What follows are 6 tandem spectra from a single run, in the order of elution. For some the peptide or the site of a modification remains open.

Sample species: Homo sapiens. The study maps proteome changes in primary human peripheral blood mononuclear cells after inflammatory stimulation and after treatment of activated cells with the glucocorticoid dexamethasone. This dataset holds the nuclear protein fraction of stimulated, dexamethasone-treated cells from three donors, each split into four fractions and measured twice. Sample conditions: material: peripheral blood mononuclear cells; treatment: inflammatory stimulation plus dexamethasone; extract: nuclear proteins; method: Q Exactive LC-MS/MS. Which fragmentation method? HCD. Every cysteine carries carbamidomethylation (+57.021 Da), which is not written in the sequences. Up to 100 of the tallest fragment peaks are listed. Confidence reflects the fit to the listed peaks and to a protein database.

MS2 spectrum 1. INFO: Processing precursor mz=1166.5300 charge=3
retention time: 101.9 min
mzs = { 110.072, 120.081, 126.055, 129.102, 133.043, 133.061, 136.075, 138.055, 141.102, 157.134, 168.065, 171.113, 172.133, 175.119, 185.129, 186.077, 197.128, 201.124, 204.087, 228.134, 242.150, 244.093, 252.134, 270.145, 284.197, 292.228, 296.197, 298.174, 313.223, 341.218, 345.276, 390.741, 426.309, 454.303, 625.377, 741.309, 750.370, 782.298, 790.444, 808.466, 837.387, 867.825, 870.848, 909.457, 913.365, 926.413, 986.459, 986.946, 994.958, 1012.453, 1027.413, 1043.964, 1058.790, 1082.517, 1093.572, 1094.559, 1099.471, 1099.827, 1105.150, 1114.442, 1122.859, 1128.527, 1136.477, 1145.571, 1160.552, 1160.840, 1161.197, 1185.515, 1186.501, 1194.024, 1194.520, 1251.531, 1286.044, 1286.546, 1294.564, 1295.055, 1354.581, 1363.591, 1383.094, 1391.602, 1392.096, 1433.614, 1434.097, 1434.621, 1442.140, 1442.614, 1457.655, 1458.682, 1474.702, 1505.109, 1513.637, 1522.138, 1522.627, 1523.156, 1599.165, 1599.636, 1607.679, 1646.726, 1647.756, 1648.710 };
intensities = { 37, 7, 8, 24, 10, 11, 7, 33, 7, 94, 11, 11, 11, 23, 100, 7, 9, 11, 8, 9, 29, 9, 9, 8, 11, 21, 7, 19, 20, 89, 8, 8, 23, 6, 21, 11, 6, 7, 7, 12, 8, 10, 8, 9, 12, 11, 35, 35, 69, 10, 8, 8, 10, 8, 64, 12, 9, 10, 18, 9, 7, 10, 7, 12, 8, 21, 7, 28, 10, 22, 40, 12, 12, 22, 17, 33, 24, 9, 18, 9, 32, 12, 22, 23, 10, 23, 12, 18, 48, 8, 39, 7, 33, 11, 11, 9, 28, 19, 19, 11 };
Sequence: ALVGICTGHSN(deam)PGEDARDGDAEEVRELGTVEEN (confidence 0.90)
Source protein: Raftlin (RFTN1, Q14699)
Protein positions: 546-578
Assigned peaks: imm. H (110.072) | imm. C(cam) (133.043) | y1 (133.061) | a2 (157.134) | internal GI (171.113) | b2 (185.129) | internal TV (201.124) | y2-H2O (244.093) | b3 (284.197) | a4 (313.223) | b4 (341.218) | a5 (426.309) | b5 (454.303) | b9 (909.457) | b18++ (926.413) | y18-NH3++ (986.459) | y18++ (994.958) | b20++ (1012.453) | y19-NH3++ (1043.964) | y31+++ (1105.150) | y10 (1145.571) | prec-NH3+++ (1160.840) | y22-NH3++ (1185.515) | y22++ (1194.024) | y22++ M+1 (1194.520) | y23++ (1251.531) | y24-H2O++ (1286.044) | y24-NH3++ (1286.546) | y24++ (1295.055) | y25-H2O++ (1354.581) | y25++ (1363.591) | y26-H2O++ (1383.094) | y26++ (1392.096) | y27-H2O++ (1433.614) | y27-NH3++ (1434.097) | y27++ (1442.614) | y13-NH3 (1457.655) | y13 (1474.702) | y28-H2O++ (1513.637) | y28++ (1522.627) | y30-NH3++ (1599.165) | y30++ (1607.679) | y15 (1646.726) | y31-NH3++ (1648.710)

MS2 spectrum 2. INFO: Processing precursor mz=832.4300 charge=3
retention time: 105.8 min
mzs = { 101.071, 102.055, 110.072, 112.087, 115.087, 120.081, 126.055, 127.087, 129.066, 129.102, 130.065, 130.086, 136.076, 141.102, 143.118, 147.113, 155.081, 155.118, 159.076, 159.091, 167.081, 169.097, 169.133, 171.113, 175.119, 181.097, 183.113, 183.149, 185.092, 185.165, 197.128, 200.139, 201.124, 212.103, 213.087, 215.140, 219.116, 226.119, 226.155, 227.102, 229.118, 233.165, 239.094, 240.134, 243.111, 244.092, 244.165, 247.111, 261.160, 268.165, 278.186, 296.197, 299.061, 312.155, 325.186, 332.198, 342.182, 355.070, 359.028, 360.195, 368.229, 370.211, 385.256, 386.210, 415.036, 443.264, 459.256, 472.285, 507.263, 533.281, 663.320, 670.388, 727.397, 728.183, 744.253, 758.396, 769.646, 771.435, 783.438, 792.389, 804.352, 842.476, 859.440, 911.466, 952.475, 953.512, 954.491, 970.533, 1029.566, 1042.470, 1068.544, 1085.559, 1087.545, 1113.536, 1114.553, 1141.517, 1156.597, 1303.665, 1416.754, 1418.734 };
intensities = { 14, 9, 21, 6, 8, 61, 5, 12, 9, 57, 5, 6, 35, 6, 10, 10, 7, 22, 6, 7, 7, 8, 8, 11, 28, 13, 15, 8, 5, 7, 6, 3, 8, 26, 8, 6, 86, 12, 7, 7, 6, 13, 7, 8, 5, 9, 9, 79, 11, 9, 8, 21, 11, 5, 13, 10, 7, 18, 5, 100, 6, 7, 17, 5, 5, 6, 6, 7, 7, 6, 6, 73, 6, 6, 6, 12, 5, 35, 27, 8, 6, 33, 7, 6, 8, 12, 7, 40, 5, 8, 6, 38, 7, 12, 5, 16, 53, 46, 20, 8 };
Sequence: (carb)-RGAGSYTIMVLFADQATPTSPIR (confidence 0.99)
Source protein: Filamin-A (FLNA, P21333)
Protein positions: 841-863
Assigned peaks: imm. Q (101.071) | imm. R-NH3 (112.087) | imm. F (120.081) | imm. Y (136.076) | y1 (175.119) | internal LFA (332.198) | y3-NH3 (368.229) | y3 (385.256) | y4 (472.285) | y6 (670.388) | y7 (771.435) | y8 (842.476) | y9-NH3 (953.512) | y9 (970.533) | y10 (1085.559) | y11 (1156.597) | y12 (1303.665) | y13 (1416.754)

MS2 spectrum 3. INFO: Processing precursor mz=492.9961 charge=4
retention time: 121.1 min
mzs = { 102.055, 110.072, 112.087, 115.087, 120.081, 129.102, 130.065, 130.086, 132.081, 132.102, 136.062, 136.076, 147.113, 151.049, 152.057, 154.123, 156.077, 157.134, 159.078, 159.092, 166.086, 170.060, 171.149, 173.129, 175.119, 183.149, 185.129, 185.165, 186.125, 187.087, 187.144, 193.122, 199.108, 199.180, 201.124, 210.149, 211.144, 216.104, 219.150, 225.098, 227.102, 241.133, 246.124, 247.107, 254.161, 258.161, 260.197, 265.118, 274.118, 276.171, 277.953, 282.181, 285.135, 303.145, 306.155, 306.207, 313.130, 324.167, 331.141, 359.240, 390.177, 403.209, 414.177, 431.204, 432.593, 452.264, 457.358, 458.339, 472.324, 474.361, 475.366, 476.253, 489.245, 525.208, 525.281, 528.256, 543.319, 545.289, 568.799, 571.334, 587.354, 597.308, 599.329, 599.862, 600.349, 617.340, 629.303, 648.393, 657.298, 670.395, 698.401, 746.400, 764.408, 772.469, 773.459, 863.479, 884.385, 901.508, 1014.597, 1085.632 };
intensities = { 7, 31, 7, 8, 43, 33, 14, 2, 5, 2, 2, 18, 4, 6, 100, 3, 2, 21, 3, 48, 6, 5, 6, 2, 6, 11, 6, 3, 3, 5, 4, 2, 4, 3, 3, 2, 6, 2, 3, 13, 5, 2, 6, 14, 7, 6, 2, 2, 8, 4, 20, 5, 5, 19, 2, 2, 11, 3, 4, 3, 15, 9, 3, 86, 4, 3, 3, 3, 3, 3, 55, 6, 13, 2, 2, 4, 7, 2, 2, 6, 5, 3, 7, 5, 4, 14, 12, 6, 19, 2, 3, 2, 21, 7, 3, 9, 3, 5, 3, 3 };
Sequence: EYRPETGSWVFKVSHF (confidence 0.99)
Source protein: Nuclear pore complex protein Nup98-Nup96 (NUP98, P52948)
Protein positions: 865-880
Assigned peaks: a1 (102.055) | imm. H (110.072) | imm. R-NH3 (112.087) | imm. F (120.081) | imm. Y (136.076) | imm. W (159.092) | y1 (166.086) | b3-H2O++ (216.104) | a2 (265.118) | y2-H2O (285.135) | y2 (303.145) | internal VSH-H2O (306.155) | internal GSW-H2O (313.130) | internal VSH (324.167) | internal GSW (331.141) | y3 (390.177) | b3-H2O (431.204) | internal KVSH (452.264) | y4 (489.245) | y8++ (525.281) | b4-H2O (528.256) | y9++ (568.799) | y10++ (597.308) | y5-H2O (599.329) | y5 (617.340) | b5-H2O (657.298) | y6-H2O (746.400) | y6 (764.408) | y7 (863.479)

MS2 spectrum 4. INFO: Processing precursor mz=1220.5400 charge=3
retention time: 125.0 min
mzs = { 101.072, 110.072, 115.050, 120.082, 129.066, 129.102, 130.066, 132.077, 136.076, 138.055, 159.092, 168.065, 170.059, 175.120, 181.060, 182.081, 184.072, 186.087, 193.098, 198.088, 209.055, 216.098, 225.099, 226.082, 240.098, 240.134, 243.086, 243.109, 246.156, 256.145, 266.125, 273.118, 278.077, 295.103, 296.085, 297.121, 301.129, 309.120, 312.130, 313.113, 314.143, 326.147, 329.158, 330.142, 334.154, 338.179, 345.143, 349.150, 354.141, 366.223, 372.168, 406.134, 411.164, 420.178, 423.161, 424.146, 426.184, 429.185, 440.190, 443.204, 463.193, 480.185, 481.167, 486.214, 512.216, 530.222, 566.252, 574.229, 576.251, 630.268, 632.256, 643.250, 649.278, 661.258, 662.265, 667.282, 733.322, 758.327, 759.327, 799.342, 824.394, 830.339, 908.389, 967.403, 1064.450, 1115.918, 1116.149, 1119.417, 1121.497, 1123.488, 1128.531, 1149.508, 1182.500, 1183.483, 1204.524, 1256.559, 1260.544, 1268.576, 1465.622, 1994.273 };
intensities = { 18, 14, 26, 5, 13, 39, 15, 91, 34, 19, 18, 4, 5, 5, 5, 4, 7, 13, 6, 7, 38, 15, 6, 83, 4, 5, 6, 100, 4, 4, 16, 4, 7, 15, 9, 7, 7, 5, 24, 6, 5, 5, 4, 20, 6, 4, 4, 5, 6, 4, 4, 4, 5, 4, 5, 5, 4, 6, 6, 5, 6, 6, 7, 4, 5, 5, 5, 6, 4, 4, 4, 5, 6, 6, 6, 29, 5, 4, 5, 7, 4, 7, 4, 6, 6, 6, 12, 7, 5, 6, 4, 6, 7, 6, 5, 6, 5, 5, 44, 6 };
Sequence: NQSQGYNQWQQGQFWGQKPWSQHYHQGYY via the M+1 peak (confidence 0.45) / NQSQGYNQWQQGQ(deam)FWGQKPWSQHYHQGYY (confidence 0.20) / NQSQGYNQWQQGQFWGQ(deam)KPWSQHYHQGYY (confidence 0.20)
Assigned peaks for the first candidate: imm. Q (101.072) | imm. H (110.072) | imm. F (120.082) | imm. Y (136.076) | imm. W (159.092) | y1 (182.081) | b2-H2O (225.099) | b2-NH3 (226.082) | b2 (243.109) | internal SQG (273.118) | b3-H2O (312.130) | b3-NH3 (313.113) | internal QQG (314.143) | b3 (330.142) | y2 (345.143) | internal QGY (349.150) | internal WGQ (372.168) | internal NQW (429.185) | b4-H2O (440.190) | internal QWQ (443.204) | internal QGYN (463.193) | y4-H2O (512.216) | y4 (530.222) | b6-NH3 (661.258) | b6-NH3 M+1 (662.265) | y5 (667.282) | y11++ (733.322) | y6 (830.339) | y7 (967.403) | y9 (1182.500) | y19-NH3++ (1204.524) | y20-NH3++ (1268.576) | y11 (1465.622)

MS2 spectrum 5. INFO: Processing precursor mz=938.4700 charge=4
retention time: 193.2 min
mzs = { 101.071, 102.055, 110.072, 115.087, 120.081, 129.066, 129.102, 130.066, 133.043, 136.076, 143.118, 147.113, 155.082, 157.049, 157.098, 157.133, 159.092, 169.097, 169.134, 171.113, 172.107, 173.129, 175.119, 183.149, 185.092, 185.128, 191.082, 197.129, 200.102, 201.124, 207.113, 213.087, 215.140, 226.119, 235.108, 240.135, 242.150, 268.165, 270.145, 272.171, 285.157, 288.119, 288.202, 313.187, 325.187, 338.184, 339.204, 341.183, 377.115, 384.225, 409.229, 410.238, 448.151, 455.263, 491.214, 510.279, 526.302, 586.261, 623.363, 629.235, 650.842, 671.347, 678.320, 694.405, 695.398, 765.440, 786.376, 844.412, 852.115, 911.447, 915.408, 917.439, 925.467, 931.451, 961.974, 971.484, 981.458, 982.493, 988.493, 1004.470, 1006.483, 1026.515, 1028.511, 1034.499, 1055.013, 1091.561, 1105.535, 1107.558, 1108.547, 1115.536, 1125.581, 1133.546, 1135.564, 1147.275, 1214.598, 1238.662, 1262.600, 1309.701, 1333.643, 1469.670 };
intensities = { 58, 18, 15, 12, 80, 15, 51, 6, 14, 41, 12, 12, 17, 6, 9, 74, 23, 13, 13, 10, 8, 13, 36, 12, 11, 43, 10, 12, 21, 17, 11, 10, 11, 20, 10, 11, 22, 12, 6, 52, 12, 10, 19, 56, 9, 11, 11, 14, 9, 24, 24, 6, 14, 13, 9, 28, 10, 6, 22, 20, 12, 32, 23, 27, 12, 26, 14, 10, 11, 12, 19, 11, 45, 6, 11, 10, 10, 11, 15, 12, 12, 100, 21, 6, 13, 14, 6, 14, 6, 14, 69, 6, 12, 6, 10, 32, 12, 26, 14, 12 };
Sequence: ALQAFSLGQREDSLEVSSFCSEALVTCAALTHPR (confidence 0.90)
Source protein: Proline-, glutamic acid- and leucine-rich protein 1 (PELP1, Q8IZL8)
Protein positions: 601-634
Assigned peaks: imm. Q (101.071) | imm. E (102.055) | imm. H (110.072) | imm. F (120.081) | imm. C(cam) (133.043) | internal LG-CO (143.118) | a2 (157.133) | internal LG (171.113) | internal QA-CO (172.107) | internal SL-CO (173.129) | y1 (175.119) | b2 (185.128) | internal LT-H2O (197.129) | internal QA (200.102) | internal SL (201.124) | internal FS-CO (207.113) | internal LT (215.140) | internal FS (235.108) | internal LQ (242.150) | y2 (272.171) | internal SEA (288.119) | b3 (313.187) | internal CSE (377.115) | b4 (384.225) | y3 (409.229) | internal CSEA (448.151) | y4 (510.279) | y5 (623.363) | y6 (694.405) | y7 (765.440) | y8 (925.467) | y9 (1026.515) | y10-NH3 (1108.547) | y10 (1125.581) | y11 (1238.662) | y12 (1309.701)

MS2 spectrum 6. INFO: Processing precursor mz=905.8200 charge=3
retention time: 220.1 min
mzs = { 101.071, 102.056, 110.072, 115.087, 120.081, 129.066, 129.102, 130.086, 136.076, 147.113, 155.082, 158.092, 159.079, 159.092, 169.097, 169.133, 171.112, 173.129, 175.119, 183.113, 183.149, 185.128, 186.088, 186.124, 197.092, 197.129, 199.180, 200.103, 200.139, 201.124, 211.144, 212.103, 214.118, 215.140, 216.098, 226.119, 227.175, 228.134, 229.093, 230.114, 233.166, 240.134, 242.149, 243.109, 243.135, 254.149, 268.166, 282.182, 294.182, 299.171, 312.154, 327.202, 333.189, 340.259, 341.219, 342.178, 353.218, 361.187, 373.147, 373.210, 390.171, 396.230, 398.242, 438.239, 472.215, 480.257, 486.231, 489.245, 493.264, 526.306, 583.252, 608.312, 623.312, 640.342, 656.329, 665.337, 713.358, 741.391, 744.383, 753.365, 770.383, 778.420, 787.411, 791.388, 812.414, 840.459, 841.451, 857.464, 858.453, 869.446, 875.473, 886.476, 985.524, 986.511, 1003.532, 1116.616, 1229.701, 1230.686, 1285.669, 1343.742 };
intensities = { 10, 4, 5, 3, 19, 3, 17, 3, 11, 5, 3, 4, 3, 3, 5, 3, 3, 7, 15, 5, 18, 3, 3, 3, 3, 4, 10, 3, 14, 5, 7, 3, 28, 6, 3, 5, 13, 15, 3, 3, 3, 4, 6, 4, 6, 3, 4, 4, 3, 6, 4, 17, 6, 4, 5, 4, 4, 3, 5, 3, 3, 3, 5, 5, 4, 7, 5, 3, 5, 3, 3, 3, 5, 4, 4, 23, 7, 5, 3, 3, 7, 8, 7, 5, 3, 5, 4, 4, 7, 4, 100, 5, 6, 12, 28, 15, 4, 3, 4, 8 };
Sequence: VNLAQNFVGSNNINLLQPIGQFGTR via the M+1 peak (confidence 0.90)
Source protein: DNA topoisomerase 2-beta (TOP2B, Q02880)
Protein positions: 790-814
Assigned peaks: imm. Q (101.071) | imm. F (120.081) | y1-NH3 (158.092) | internal IG (171.112) | y1 (175.119) | internal PI-CO (183.149) | internal LA (185.128) | internal GQ (186.088) | a2 (186.124) | b2-NH3 (197.092) | internal LL-CO (199.180) | internal AQ (200.103) | internal NL-CO (200.139) | internal PI (211.144) | b2 (214.118) | internal QP (226.119) | internal LL (227.175) | internal NL (228.134) | internal NN (229.093) | internal LQ (242.149) | internal QN (243.109) | internal PIG (268.166) | internal NLA (299.171) | b3 (327.202) | y3 (333.189) | internal INL (341.219) | internal NNI (342.178) | internal NFV (361.187) | internal GSNN (373.147) | b4 (398.242) | y8++ (438.239) | y4 (480.257) | internal QNFV (489.245) | y9-H2O++ (493.264) | y5 (608.312) | b6-NH3 (623.312) | b6 (640.342) | y6 (665.337) | b7-NH3 (770.383) | y7 (778.420) | b7 (787.411) | y8-H2O (857.464) | y8-NH3 (858.453) | b8-NH3 (869.446) | y8 (875.473) | b8 (886.476) | y9-H2O (985.524) | y9-NH3 (986.511) | y9 (1003.532) | y10 (1116.616) | y11 (1229.701) | y12 (1343.742)